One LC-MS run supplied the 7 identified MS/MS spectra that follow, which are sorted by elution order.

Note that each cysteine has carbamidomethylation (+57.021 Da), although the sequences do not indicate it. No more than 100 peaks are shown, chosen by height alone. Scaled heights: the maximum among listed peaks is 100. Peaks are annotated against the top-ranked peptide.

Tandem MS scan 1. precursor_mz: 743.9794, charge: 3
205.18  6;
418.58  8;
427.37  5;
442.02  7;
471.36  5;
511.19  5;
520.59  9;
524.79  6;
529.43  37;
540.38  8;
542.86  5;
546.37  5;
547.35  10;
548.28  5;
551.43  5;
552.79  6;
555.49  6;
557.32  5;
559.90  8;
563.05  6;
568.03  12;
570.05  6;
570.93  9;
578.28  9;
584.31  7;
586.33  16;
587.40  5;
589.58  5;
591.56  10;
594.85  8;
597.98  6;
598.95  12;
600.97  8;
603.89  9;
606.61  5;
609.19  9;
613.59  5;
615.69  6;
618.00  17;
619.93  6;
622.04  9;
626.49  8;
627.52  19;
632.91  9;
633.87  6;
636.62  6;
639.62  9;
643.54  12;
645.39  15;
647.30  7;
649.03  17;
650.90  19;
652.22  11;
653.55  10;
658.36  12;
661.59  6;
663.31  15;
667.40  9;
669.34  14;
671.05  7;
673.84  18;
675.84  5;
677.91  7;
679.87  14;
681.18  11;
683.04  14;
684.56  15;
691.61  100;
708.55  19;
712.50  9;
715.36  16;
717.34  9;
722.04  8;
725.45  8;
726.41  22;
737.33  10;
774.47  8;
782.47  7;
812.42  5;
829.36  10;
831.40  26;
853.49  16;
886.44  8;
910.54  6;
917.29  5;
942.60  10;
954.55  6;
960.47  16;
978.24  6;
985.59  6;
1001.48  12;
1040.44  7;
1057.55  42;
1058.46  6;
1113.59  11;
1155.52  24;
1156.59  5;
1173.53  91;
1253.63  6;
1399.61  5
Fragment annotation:
* 205.18 = y(2)
* 717.34 = y(8)
* 774.47 = y(9)
* 831.40 = y(10)
* 960.47 = y(11)
* 1057.55 = y(12)
* 529.43 = y(12)²⁺
* 471.36 = b(5)
* 586.33 = b(6)
* 715.36 = b(7)
* 829.36 = b(8)
* 886.44 = b(9)
* 1001.48 = b(10)
* 1173.53 = b(12)
* 1399.61 = b(14)
* 942.60 = b(20)²⁺
* 812.42 = b(8)-NH3
* 691.61 = b(14)-H2O²⁺
* 1155.52 = b(12)-H2O or y(13)-NH3
Best candidate: ERGGADENGDGDPEGGAKGNAAGE - 99%
Calculated monoisotopic mass: 2228.9166 Da
Share of listed intensity explained: 38%
Backbone bonds with an ion: 13 of 23

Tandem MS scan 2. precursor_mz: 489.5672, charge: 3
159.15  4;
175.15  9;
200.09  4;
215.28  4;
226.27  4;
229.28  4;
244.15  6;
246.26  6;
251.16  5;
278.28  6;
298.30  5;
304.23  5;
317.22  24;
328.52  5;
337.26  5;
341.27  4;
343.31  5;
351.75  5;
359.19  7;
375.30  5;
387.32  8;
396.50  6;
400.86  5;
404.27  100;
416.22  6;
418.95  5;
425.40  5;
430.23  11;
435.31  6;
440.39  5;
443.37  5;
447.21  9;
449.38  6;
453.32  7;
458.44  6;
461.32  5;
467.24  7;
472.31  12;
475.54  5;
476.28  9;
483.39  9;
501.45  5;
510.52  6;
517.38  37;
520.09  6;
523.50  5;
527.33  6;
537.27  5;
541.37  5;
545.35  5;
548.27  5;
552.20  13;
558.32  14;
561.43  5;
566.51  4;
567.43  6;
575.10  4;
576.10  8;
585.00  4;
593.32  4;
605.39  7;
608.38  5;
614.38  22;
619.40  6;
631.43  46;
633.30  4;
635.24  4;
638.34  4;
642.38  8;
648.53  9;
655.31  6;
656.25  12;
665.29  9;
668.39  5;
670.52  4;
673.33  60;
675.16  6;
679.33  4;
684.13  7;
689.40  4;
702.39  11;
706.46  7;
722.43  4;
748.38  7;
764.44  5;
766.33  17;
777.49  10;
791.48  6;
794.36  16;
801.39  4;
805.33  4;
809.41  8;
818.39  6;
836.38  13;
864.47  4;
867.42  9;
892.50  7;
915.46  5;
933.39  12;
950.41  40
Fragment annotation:
* 175.15 = y(1)
* 246.26 = y(2)
* 317.22 = y(3)
* 404.27 = y(4)
* 517.38 = y(5)
* 631.43 = y(6)
* 794.36 = y(7)
* 244.15 = b(2)
* 359.19 = b(3)
* 430.23 = b(4)
* 558.32 = b(5)
* 673.33 = b(6)
* 836.38 = b(7)
* 950.41 = b(8)
* 576.10 = b(10)²⁺
* 387.32 = y(4)-NH3
* 614.38 = y(6)-NH3
* 656.25 = b(6)-NH3
* 933.39 = b(8)-NH3
Best candidate: DKDAQDYNISAAR - 99%
Calculated monoisotopic mass: 1465.6797 Da
Share of listed intensity explained: 48%
Backbone bonds with an ion: 11 of 12

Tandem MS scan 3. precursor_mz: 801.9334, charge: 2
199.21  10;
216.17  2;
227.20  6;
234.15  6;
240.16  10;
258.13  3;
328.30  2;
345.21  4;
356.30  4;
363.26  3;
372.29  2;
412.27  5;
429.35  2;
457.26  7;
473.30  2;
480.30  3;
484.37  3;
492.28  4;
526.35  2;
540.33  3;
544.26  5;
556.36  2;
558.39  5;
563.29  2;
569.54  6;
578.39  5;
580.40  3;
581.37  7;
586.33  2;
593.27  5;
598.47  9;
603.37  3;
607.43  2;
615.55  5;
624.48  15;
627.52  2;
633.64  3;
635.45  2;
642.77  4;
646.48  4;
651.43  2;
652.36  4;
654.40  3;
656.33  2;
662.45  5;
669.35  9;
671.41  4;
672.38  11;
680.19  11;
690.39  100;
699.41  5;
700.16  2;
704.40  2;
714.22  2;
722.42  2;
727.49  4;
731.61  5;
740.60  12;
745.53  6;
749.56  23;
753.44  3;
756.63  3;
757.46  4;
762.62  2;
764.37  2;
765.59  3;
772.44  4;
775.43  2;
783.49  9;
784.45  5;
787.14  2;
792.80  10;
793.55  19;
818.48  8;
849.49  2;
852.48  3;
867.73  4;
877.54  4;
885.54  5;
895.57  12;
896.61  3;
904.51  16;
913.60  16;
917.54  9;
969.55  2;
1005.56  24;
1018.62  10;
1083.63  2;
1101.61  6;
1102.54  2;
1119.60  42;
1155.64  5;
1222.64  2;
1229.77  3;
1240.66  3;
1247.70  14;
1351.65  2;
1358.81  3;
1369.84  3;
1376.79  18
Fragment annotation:
* 234.15 = y(2)
* 363.26 = y(3)
* 492.28 = y(4)
* 593.27 = y(5)
* 690.39 = y(6)
* 904.51 = y(8)
* 1005.56 = y(9)
* 1119.60 = y(10)
* 1247.70 = y(11)
* 624.48 = y(11)²⁺
* 1376.79 = y(12)
* 227.20 = b(2)
* 356.30 = b(3)
* 484.37 = b(4)
* 598.47 = b(5)
* 699.41 = b(6)
* 913.60 = b(8)
* 1240.66 = b(11)
* 1369.84 = b(12)
* 216.17 = y(2)-H2O
* 345.21 = y(3)-H2O
* 672.38 = y(6)-H2O
* 1101.61 = y(10)-H2O
* 1229.77 = y(11)-H2O
* 1358.81 = y(12)-H2O
* 580.40 = b(5)-H2O
* 581.37 = b(5)-NH3
* 783.49 = b(7)-NH3
* 895.57 = b(8)-H2O
* 1222.64 = b(11)-H2O
* 199.21 = a(2)
* 328.30 = a(3)
* 671.41 = a(6)
* 792.80 = p-H2O²⁺
* 784.45 = b(7)-NH3 isotope
Best candidate: LIEKNTTIPTEESK - 99%
Calculated monoisotopic mass: 1601.8512 Da
Share of listed intensity explained: 57%
Backbone bonds with an ion: 10 of 13

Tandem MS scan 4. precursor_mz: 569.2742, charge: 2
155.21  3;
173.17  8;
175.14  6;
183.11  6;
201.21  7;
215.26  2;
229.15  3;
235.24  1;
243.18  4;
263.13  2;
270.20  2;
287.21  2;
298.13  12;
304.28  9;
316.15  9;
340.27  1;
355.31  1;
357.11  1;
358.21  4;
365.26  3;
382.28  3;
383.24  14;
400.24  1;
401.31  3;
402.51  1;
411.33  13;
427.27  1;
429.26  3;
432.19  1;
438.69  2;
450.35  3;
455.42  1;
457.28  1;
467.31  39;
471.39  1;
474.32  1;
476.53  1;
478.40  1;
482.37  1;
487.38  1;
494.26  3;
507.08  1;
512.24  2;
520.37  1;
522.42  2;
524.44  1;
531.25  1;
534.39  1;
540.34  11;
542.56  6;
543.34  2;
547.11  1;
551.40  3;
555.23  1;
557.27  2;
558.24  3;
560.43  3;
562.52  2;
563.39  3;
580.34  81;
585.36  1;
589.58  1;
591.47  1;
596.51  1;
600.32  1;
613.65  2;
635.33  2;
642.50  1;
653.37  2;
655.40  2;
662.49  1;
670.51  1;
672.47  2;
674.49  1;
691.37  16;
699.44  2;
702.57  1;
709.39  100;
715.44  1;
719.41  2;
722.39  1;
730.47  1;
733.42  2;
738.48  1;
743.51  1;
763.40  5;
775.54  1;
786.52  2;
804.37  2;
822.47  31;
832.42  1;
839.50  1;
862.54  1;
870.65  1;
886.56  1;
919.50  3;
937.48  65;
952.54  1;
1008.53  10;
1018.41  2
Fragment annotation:
* 175.14 = y(1)
* 304.28 = y(2)
* 467.31 = y(3)
* 580.34 = y(4)
* 709.39 = y(5)
* 822.47 = y(6)
* 937.48 = y(7)
* 1008.53 = y(8)
* 201.21 = b(2)
* 316.15 = b(3)
* 429.26 = b(4)
* 558.24 = b(5)
* 450.35 = y(3)-NH3
* 563.39 = y(4)-NH3
* 691.37 = y(5)-H2O
* 919.50 = y(7)-H2O
* 183.11 = b(2)-H2O
* 298.13 = b(3)-H2O
* 411.33 = b(4)-H2O
* 540.34 = b(5)-H2O
* 653.37 = b(6)-H2O
* 173.17 = a(2)
* 401.31 = a(4)
* 560.43 = p-H2O²⁺
Best candidate: EADLELYER - 99%
Calculated monoisotopic mass: 1136.5350 Da
Share of listed intensity explained: 76%
Backbone bonds with an ion: 8 of 8

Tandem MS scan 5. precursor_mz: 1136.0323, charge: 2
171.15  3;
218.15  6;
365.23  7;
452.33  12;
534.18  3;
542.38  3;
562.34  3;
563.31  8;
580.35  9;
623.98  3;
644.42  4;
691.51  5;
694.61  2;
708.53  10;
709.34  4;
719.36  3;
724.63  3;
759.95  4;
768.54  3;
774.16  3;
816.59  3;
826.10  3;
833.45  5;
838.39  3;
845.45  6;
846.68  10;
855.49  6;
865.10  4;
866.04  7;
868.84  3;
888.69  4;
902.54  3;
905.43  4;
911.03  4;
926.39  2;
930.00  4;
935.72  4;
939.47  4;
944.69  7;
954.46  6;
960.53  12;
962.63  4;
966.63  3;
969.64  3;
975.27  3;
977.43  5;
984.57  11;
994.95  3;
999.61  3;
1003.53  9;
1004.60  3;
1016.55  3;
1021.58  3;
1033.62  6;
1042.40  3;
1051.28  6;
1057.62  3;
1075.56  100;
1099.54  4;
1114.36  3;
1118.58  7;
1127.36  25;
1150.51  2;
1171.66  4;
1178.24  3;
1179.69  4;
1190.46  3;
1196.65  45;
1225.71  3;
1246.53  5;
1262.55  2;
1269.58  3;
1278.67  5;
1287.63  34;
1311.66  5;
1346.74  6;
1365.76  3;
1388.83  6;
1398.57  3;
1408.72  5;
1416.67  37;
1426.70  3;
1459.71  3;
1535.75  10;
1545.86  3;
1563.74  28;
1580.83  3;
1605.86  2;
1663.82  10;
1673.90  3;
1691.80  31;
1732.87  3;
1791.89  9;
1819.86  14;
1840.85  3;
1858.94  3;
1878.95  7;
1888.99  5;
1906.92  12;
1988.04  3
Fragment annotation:
* 218.15 = y(2)
* 365.23 = y(3)
* 452.33 = y(4)
* 580.35 = y(5)
* 708.53 = y(6)
* 855.49 = y(7)
* 984.57 = y(8)
* 1099.54 = y(9)
* 1196.65 = y(10)
* 1311.66 = y(11)
* 1426.70 = y(12)
* 1858.94 = y(15)
* 930.00 = y(15)²⁺
* 1988.04 = y(16)
* 171.15 = b(2)
* 542.38 = b(5)
* 845.45 = b(7)
* 960.53 = b(8)
* 1075.56 = b(9)
* 1287.63 = b(11)
* 1416.67 = b(12)
* 1563.74 = b(13)
* 1691.80 = b(14)
* 846.68 = b(14)²⁺
* 1819.86 = b(15)
* 1906.92 = b(16)
* 562.34 = y(5)-H2O
* 563.31 = y(5)-NH3
* 1408.72 = y(12)-H2O
* 1840.85 = y(15)-H2O
* 1057.62 = b(9)-H2O
* 1269.58 = b(11)-H2O
* 1398.57 = b(12)-H2O
* 1545.86 = b(13)-H2O
* 1673.90 = b(14)-H2O
* 1888.99 = b(16)-H2O
* 1535.75 = a(13)
* 1663.82 = a(14)
* 1791.89 = a(15)
* 1127.36 = p-H2O²⁺
* 709.34 = y(6) isotope
Best candidate: AVLEEFRDDPDEFQQSFAK - 99%
Calculated monoisotopic mass: 2270.0491 Da
Share of listed intensity explained: 69%
Backbone bonds with an ion: 15 of 18

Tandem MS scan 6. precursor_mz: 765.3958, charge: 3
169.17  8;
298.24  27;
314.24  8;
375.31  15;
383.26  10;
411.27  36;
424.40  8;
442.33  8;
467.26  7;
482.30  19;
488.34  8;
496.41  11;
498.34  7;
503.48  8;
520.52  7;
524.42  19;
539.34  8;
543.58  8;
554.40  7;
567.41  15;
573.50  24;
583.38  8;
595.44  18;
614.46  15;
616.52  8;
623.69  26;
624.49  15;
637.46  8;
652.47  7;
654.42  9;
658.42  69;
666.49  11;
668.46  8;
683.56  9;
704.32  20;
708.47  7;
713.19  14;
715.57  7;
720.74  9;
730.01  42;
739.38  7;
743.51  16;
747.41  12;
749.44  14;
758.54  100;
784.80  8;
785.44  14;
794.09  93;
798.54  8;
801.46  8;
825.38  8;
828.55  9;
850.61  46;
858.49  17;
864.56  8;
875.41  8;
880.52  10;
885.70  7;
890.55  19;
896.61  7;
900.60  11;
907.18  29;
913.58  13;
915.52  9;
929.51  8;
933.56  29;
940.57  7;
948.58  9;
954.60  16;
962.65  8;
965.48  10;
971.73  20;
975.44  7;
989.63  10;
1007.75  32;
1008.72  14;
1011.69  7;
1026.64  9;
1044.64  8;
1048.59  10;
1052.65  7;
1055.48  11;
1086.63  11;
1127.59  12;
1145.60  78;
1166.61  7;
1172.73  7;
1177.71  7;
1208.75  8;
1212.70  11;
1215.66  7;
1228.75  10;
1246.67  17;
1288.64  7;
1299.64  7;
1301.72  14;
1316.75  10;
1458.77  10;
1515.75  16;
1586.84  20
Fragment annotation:
* 375.31 = y(3)
* 658.42 = y(6)
* 1145.60 = y(10)
* 573.50 = y(10)²⁺
* 1458.77 = y(13)
* 730.01 = y(13)²⁺
* 1515.75 = y(14)
* 758.54 = y(14)²⁺
* 1586.84 = y(15)
* 794.09 = y(15)²⁺
* 850.61 = y(16)²⁺
* 907.18 = y(17)²⁺
* 971.73 = y(18)²⁺
* 1055.48 = y(20)²⁺
* 704.32 = y(20)³⁺
* 482.30 = b(5)
* 595.44 = b(6)
* 708.47 = b(7)
* 1127.59 = y(10)-H2O
* 749.44 = y(14)-H2O²⁺
* 962.65 = y(18)-H2O²⁺
* 1228.75 = b(13)-H2O
* 858.49 = b(17)-H2O²⁺
* 567.41 = a(6) or y(16)³⁺
* 623.69 = y(11)²⁺ or b(13)²⁺
* 915.52 = y(8)-H2O or b(10)-H2O
* 933.56 = y(8) or b(10)
* 1048.59 = y(9) or b(11)
* 1246.67 = y(11) or b(13)
Best candidate: IAPAELIAGPDTPDFKPADAER - 99%
Calculated monoisotopic mass: 2293.1590 Da
Share of listed intensity explained: 52%
Backbone bonds with an ion: 10 of 21

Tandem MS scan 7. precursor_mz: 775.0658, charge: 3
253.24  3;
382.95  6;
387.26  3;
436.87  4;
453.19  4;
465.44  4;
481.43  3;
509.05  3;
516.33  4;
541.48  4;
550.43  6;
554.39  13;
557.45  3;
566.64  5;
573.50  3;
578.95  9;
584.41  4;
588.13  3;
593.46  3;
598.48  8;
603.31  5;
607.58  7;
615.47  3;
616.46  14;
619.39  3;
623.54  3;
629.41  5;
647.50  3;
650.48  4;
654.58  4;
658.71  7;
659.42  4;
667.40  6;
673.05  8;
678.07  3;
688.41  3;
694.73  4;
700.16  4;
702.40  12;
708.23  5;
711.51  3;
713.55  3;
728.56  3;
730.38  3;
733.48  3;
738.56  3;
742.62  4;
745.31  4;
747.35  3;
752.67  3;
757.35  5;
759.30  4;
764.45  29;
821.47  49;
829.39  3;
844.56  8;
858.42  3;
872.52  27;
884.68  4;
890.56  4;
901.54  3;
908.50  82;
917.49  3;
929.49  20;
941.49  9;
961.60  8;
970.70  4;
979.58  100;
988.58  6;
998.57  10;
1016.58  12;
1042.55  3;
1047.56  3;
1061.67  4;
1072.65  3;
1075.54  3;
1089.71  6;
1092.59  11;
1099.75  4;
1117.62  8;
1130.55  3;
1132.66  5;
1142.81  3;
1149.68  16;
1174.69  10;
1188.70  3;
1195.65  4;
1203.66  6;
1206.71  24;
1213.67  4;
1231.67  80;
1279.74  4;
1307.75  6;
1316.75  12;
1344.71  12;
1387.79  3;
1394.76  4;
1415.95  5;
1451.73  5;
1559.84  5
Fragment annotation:
* 453.19 = y(3)
* 554.39 = y(4)
* 667.40 = y(5)
* 764.45 = y(6)
* 821.47 = y(7)
* 908.50 = y(8)
* 979.58 = y(9)
* 1092.59 = y(10)
* 1149.68 = y(11)
* 1206.71 = y(12)
* 1307.75 = y(13)
* 654.58 = y(13)²⁺
* 1394.76 = y(14)
* 1451.73 = y(15)
* 702.40 = b(6)
* 872.52 = b(8)
* 929.49 = b(9)
* 1016.58 = b(10)
* 1117.62 = b(11)
* 1174.69 = b(12)
* 1231.67 = b(13)
* 616.46 = b(13)²⁺
* 1344.71 = b(14)
* 673.05 = b(14)²⁺
* 1559.84 = b(17)
* 890.56 = y(8)-H2O
* 961.60 = y(9)-H2O
* 1188.70 = y(12)-H2O
* 253.24 = b(2)-NH3
* 998.57 = b(10)-H2O
* 578.95 = b(12)-H2O²⁺
* 1213.67 = b(13)-H2O
* 1316.75 = a(14)
Best candidate: LRPYGDAVGSTGGIASGPITFMR - 99%
Calculated monoisotopic mass: 2322.1791 Da
Share of listed intensity explained: 70%
Backbone bonds with an ion: 14 of 22

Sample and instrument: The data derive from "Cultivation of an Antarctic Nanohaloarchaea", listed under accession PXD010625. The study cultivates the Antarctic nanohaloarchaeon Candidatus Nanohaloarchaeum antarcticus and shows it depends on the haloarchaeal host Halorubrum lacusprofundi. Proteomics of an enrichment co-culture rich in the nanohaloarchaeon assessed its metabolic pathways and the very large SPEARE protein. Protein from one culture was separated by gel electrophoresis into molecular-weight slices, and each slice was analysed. Conditions of this sample: run type: fraction series; organism: Candidatus Nanohaloarchaeum antarcticus with Halorubrum lacusprofundi (enrichment co-culture); material: cells (whole cell protein extract); extract: SDS-PAGE gel slice, in-gel trypsin digest; fraction: gel slice 95-175 kDa. Enzymatic digestion was performed using trypsin. The data come from Orbitrap Fusion Lumos. Low-resolution MS/MS; allow 0.5 m/z on fragment masses.